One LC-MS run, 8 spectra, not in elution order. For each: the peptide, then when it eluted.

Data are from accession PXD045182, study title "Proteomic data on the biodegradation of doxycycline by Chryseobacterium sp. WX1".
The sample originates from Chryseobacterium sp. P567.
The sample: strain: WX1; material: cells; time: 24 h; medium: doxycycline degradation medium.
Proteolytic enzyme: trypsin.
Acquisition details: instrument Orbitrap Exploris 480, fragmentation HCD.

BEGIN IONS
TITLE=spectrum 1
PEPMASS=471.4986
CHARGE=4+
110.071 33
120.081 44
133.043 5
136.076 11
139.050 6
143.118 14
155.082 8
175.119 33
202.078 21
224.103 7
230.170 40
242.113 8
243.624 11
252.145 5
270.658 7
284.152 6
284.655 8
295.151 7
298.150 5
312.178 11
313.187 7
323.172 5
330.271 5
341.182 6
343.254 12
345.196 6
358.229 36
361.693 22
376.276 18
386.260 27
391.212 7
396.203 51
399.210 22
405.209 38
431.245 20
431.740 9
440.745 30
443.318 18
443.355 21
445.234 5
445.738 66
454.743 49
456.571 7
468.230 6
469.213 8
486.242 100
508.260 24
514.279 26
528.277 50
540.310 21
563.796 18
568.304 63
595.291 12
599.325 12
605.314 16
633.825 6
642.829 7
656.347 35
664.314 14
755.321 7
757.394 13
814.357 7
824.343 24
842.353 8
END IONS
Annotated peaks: 486.242 -> y4, 445.738 -> b7-H2O++, 568.304 -> b3, 396.203 -> b6-H2O++, 528.277 -> b8++, 454.743 -> b7++, 120.081 -> imm(F), 230.170 -> whole tag, 405.209 -> b6++, 656.347 -> y6, 110.071 -> imm(H), 175.119 -> y1, 399.210 -> y3, 361.693 -> b5++, 540.310 -> a3, 431.245 -> b2, 563.796 -> b9++, 605.314 -> b10-H2O++, 757.394 -> y7, 599.325 -> y5, 243.624 -> y4++, 312.178 -> y2, 242.113 -> int(PGS), 155.082 -> int(PG), 469.213 -> y4-NH3, 284.655 -> b3++, 642.829 -> b11++, 224.103 -> int(PGS-H2O), 295.151 -> y2-NH3, 468.230 -> y4-H2O, 633.825 -> b11-H2O++, 341.182 -> int(PGSV)
Peptide matches:
1) [+229.1629]-SNHPGSVFATGISSHR 99%
RT (min): 18.4

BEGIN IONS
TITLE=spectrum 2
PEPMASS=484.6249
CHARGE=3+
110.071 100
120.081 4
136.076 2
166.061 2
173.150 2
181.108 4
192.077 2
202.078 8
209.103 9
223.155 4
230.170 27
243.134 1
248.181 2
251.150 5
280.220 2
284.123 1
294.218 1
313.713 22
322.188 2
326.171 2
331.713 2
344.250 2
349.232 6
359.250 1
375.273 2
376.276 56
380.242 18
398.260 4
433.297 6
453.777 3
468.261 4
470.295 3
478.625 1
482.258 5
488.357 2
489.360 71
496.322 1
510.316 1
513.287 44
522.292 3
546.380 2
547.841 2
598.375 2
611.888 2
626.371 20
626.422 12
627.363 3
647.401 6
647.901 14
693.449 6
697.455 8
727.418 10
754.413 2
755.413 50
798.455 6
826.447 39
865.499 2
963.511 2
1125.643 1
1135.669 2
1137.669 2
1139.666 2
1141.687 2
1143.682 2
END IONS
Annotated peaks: 110.071 -> imm(H), 489.360 -> y2, 376.276 -> y1, 755.413 -> b5, 513.287 -> b3, 826.447 -> b6, 230.170 -> whole tag, 313.713 -> y3++, 626.371 -> b4, 626.422 -> y3, 727.418 -> a5, 209.103 -> int(AH), 697.455 -> y4, 798.455 -> a6, 349.232 -> y4++, 251.150 -> int(HL), 482.258 -> b7++, 223.155 -> int(HL-CO), 181.108 -> int(AH-CO), 398.260 -> b2, 470.295 -> y6++, 598.375 -> a4, 322.188 -> int(AHL), 963.511 -> b7, 243.134 -> int(LE), 478.625 -> precursor-H2O+++, 1125.643 -> y8, 359.250 -> y1-NH3
Peptide matches:
1) [+229.1629]-PADLEAHLK[+229.1629] 99%
RT (min): 28.1

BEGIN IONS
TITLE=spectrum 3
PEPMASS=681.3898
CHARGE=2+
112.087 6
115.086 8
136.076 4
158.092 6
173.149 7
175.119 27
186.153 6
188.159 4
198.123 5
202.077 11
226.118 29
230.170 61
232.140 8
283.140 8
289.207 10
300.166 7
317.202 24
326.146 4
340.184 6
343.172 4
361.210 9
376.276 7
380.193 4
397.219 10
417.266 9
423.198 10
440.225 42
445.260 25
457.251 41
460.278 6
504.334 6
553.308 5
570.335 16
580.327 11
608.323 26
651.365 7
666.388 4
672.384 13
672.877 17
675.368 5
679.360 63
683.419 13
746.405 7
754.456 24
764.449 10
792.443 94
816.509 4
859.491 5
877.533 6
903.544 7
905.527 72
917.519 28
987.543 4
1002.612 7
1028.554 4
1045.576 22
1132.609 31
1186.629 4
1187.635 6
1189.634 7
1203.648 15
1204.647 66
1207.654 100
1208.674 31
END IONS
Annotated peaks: 792.443 -> b5, 905.527 -> b6, 679.360 -> b4, 230.170 -> whole tag, 440.225 -> y4-NH3, 457.251 -> y4, 226.118 -> int(PQ), 917.519 -> y8, 175.119 -> y1, 608.323 -> b3, 445.260 -> b2, 754.456 -> y7, 317.202 -> b1, 1045.576 -> y9, 672.877 -> precursor-NH3++, 570.335 -> y5, 672.384 -> precursor-H2O++, 683.419 -> y6, 580.327 -> a3, 764.449 -> a5, 289.207 -> a1, 417.266 -> a2, 232.140 -> y2, 283.140 -> int(PQG), 651.365 -> a4, 112.087 -> imm(R-NH3), 877.533 -> a6, 158.092 -> y1-NH3, 198.123 -> int(PQ-CO), 553.308 -> y5-NH3, 1028.554 -> y9-NH3, 666.388 -> y6-NH3, 343.172 -> y3-NH3, 136.076 -> imm(Y)
Peptide matches:
1) [+229.1629]-SQYALLPQGR 99%
RT (min): 27.1

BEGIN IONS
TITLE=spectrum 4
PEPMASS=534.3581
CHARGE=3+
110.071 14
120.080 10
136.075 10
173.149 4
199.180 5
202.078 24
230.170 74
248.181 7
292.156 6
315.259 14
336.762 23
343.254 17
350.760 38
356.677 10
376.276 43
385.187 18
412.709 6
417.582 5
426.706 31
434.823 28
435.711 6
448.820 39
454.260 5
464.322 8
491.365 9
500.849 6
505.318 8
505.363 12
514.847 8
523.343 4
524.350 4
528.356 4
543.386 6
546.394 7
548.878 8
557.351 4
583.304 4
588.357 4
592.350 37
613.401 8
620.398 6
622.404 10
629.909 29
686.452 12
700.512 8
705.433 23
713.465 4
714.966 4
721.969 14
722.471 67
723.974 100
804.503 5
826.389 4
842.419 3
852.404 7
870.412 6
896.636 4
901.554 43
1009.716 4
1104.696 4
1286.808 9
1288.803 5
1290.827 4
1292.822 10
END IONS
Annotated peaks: 230.170 -> whole tag, 376.276 -> y1, 901.554 -> y6, 448.820 -> b4++, 350.760 -> b2++, 592.350 -> y3, 629.909 -> y7++, 705.433 -> y4, 343.254 -> b1, 315.259 -> a1, 505.363 -> b5++, 505.318 -> y2, 613.401 -> b7++, 548.878 -> b6++, 700.512 -> b2, 804.503 -> y5, 896.636 -> b4, 528.356 -> precursor-H2O+++, 1009.716 -> b5
Peptide matches:
1) [+229.1629]-IK[+229.1629]PVISEK[+229.1629] 99%
RT (min): 28.3

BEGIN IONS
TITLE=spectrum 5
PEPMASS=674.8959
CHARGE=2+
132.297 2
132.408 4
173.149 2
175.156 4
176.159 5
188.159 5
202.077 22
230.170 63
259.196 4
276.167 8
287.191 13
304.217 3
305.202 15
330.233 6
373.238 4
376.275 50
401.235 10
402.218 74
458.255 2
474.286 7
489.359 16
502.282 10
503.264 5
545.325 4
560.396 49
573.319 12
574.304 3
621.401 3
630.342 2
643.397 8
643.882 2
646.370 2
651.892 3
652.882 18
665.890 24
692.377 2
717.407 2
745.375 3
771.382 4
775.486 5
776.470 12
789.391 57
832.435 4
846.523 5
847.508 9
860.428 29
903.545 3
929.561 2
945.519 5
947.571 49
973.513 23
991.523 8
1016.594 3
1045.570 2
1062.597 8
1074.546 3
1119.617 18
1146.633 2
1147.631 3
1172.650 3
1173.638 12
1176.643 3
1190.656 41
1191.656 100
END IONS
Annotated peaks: 402.218 -> b2, 230.170 -> whole tag, 789.391 -> b6, 376.275 -> y1, 947.571 -> y7, 560.396 -> y3, 860.428 -> b7, 665.890 -> precursor-H2O++, 973.513 -> b8, 489.359 -> y2, 287.191 -> b1, 1062.597 -> y8, 474.286 -> y7++, 775.486 -> y5, 503.264 -> b3, 945.519 -> a8, 846.523 -> y6, 771.382 -> b6-H2O, 832.435 -> a7, 259.196 -> a1, 574.304 -> b4, 1045.570 -> y8-NH3, 929.561 -> y7-H2O
Peptide matches:
1) [+229.1629]-GN[+0.9840]TATNALK[+229.1629] 85%
2) [+229.1629]-GNTATN[+0.9840]ALK[+229.1629] 15%
The peaks do not settle the modification site.
RT (min): 20.0

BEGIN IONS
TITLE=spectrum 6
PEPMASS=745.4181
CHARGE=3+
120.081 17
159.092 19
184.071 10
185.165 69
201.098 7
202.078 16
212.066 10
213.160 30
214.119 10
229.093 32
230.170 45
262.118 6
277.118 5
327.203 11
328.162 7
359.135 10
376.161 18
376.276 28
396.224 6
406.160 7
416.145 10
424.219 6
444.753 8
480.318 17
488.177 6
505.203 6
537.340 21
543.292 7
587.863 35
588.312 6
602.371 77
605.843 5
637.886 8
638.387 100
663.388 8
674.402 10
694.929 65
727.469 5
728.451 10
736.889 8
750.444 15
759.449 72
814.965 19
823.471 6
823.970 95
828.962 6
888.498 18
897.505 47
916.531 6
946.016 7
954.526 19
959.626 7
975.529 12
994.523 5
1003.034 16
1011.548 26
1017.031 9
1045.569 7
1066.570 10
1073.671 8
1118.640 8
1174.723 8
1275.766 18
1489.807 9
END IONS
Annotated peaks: 638.387 -> y7++, 823.970 -> y10++, 602.371 -> y3, 759.449 -> y9++, 185.165 -> a2, 694.929 -> y8++, 897.505 -> y11++, 230.170 -> whole tag, 587.863 -> y6++, 229.093 -> int(NN), 213.160 -> b2, 376.276 -> y1, 1011.548 -> y13++, 537.340 -> y5++, 954.526 -> y12++, 814.965 -> y10-H2O++, 1275.766 -> y7, 376.161 -> int(NNF), 888.498 -> y11-H2O++, 120.081 -> imm(F), 480.318 -> y4++, 1003.034 -> y13-NH3++, 750.444 -> y9-H2O++, 327.203 -> b3, 214.119 -> int(VN), 674.402 -> int(TTNK[+229.1629]), 1174.723 -> y6, 1073.671 -> y5, 406.160 -> int(FEE), 959.626 -> y4, 328.162 -> int(VNN), 946.016 -> y12-NH3++, 201.098 -> int(NN-CO), 588.312 -> b5, 424.219 -> b4-NH3, 505.203 -> int(NNFE), 262.118 -> int(NF), 277.118 -> int(FE)
Peptide matches:
1) IVNNFEEITTNK[+229.1629]PEK[+229.1629] 99%
RT (min): 28.6

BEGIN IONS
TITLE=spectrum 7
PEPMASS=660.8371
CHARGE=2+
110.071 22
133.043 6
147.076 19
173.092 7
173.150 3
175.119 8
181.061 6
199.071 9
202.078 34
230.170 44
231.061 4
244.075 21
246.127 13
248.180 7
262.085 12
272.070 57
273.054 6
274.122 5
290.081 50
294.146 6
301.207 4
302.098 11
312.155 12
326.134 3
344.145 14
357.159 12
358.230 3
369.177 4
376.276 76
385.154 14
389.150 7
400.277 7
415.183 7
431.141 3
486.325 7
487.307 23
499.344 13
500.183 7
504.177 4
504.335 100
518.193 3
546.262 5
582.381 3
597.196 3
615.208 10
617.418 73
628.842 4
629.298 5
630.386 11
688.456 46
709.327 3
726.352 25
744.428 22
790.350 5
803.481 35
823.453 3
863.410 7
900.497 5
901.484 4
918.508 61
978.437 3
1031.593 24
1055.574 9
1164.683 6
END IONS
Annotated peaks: 504.335 -> y2, 376.276 -> y1, 617.418 -> y3, 918.508 -> y6, 272.070 -> b2-H2O, 290.081 -> b2, 688.456 -> y4, 230.170 -> whole tag, 803.481 -> y5, 1031.593 -> y7, 487.307 -> y2-NH3, 385.154 -> b3-H2O, 344.145 -> int(IDD), 246.127 -> int(C[+57.0215]I-CO), 262.085 -> a2, 302.098 -> int(DDA), 615.208 -> b5-H2O, 486.325 -> y2-H2O, 415.183 -> int(IDDA), 500.183 -> b4-H2O, 389.150 -> int(C[+57.0215]ID), 133.043 -> imm(C(cam)), 900.497 -> y6-H2O, 274.122 -> int(C[+57.0215]I), 231.061 -> int(DD), 901.484 -> y6-NH3, 504.177 -> int(C[+57.0215]IDD), 518.193 -> b4
Peptide matches:
1) EC[+57.0215]IDDALQK[+229.1629] 99%
RT (min): 23.5

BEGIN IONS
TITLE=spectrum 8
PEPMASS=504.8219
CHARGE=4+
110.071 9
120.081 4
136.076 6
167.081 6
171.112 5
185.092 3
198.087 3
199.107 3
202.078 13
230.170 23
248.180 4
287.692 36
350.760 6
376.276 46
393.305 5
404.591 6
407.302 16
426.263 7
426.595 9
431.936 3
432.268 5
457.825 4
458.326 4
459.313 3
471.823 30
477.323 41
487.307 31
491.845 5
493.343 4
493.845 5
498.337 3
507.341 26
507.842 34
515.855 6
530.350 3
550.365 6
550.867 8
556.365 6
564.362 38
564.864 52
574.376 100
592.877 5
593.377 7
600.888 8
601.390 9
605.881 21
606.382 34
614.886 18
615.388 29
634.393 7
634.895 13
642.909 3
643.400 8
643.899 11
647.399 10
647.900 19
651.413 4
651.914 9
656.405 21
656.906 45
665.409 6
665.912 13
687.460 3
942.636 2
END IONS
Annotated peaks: 574.376 -> y3, 564.864 -> b6++ iso1, 376.276 -> y1, 477.323 -> y2, 564.362 -> b6++, 287.692 -> y3++, 471.823 -> b4++, 507.341 -> b5++, 230.170 -> whole tag, 656.405 -> b8-H2O++, 605.881 -> b7-H2O++, 614.886 -> b7++, 407.302 -> b3++, 556.365 -> y3-H2O, 350.760 -> b2++, 665.409 -> b8++, 171.112 -> int(PT-CO), 498.337 -> b5-H2O++, 459.313 -> y2-H2O, 687.460 -> y4, 199.107 -> int(PT), 942.636 -> b4
Peptide matches:
1) [+229.1629]-K[+229.1629]LIEANTTIPTK[+229.1629] 99%
RT (min): 30.1